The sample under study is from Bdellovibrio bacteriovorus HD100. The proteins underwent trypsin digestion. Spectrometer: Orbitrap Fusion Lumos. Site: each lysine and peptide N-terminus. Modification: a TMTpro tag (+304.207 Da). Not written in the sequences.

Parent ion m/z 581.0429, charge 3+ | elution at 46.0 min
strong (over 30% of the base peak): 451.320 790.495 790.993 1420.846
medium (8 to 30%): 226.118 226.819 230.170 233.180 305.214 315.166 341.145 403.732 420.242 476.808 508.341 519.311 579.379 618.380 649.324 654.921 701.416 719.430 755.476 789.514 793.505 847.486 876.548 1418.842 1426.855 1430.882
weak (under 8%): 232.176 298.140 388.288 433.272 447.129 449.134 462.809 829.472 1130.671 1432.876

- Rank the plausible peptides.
  QKSPLQK
ID confidence: high, 99%

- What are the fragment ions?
  - 305.21: tag ion
- 433.27: b1
- 451.32: y1
- 476.81: b3²⁺
- 579.38: y2
- 789.51: y4
- 876.55: y5